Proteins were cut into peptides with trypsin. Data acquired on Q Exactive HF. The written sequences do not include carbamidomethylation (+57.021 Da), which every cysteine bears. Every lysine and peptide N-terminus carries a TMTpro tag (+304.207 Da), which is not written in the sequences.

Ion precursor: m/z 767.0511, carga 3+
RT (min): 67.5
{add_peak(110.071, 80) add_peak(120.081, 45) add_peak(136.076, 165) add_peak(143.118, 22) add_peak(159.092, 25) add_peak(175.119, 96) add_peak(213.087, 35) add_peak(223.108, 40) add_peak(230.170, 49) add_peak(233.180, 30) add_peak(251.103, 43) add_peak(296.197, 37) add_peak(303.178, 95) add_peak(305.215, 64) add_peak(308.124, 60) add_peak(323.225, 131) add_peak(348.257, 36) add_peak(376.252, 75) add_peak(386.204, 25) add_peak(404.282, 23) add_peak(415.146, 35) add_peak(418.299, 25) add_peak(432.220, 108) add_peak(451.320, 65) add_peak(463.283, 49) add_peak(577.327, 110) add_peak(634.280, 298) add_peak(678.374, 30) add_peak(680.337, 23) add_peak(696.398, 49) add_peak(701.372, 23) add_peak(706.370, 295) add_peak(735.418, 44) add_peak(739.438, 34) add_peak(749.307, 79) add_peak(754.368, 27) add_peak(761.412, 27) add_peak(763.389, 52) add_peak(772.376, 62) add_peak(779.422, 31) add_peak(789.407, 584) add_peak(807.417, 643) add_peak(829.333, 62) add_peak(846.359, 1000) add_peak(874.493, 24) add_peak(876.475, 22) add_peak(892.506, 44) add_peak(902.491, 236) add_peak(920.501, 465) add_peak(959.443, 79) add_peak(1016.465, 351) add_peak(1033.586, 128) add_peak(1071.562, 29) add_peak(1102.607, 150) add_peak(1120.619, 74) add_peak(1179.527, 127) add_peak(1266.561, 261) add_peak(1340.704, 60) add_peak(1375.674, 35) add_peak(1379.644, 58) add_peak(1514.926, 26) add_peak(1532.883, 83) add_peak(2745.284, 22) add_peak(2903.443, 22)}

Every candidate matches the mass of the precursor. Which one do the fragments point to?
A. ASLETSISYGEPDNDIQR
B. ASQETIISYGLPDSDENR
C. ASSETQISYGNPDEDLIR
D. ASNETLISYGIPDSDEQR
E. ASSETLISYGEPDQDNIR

Which one? D, ASNETLISYGIPDSDEQR. The counts of b and y ions that match are 4 for A, 3 for B, 3 for C, 20 for D and 3 for E.

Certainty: 0.99
Peaks accounted for: 846.359 y7, 807.417 b5, 789.407 b5-H2O, 920.501 b6, 1016.465 y9, 634.280 y5, 706.370 b4, 1266.561 y11, 902.491 b6-H2O, 136.076 Y immonium, 1102.607 b8-H2O, 1033.586 b7, 1179.527 y10, 577.327 b3, 432.220 y3, 175.119 y1, 303.178 y2, 749.307 y6, 959.443 y8, 376.252 b1, 1120.619 b8, 305.215 tag ion, 829.333 y7-NH3, 308.124 SYG internal, 1340.704 b10, 1379.644 y12, 463.283 b2, 892.506 a6, 251.103 SY internal, 223.108 SY-CO internal, 348.257 a1, 213.087 PD internal, 415.146 PDSD internal, 779.422 a5, 678.374 a4